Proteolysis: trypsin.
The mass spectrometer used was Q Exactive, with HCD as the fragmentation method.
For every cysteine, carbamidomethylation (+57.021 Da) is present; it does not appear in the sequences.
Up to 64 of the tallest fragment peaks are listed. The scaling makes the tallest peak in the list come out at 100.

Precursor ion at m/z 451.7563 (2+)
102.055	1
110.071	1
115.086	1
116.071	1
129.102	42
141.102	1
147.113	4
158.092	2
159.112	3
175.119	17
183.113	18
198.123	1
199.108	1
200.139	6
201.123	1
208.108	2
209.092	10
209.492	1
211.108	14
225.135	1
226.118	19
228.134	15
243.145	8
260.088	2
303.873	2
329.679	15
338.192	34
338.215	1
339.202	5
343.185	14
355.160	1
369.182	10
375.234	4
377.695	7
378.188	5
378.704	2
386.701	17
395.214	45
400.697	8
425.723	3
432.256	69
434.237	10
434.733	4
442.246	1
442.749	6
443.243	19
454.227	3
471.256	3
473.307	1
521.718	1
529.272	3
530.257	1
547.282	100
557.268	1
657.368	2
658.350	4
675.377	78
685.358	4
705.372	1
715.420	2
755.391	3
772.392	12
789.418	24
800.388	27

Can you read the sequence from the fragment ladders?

Since the precursor at m/z 451.7563 has charge 2+, its neutral mass is 901.498 Da.

y series, read from the C-terminus, starting from water plus a proton (19.018):
y1 175.119: +156.101 = R
y3 375.234: +200.115 = a mass that would fit L/I + S, or T + V
y4 432.256: +57.022 = G
y5 547.282: +115.026 = D
y6 675.377: +128.095 = K
y7 789.418: +114.041 = N
From the last y ion to the intact peptide (MH+): 113.09 = L/I

b fragments, read from the N-terminus, starting with one proton (1.007):
b2 228.134: +227.127 = a mass that would fit A + R, or L/I + N, or Q + V
b4 471.256: +243.122 = a mass that would fit D + K, or R + S

Combined: LNKDG[gap 200.115]R. These steps give only the mass of each gap. L = Leu or Ile.

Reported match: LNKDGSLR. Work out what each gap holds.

- SL: calculated 200.116, observed 200.115
Whole peptide: calculated 901.498 Da, measured 901.498.

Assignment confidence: 99%
Fragment assignments:
158.092: y1-NH3+
175.119: y1+
183.113: SL-H2O internal
200.139: a2+
201.123: SL internal
211.108: b2-NH3+
228.134: b2+
243.145: NK internal
260.088: DGS internal
329.679: y6-NH3++
338.192: y6++
338.215: b3-H2O+
339.202: b3-NH3+
375.234: y3+
386.701: y7-NH3++
395.214: y7++
432.256: y4+
442.749: precursor-H2O++
443.243: precursor-NH3++
454.227: b4-NH3+
471.256: b4+
529.272: y5-H2O+
530.257: y5-NH3+
547.282: y5+
657.368: y6-H2O+
658.350: y6-NH3+
675.377: y6+
772.392: y7-NH3+
789.418: y7+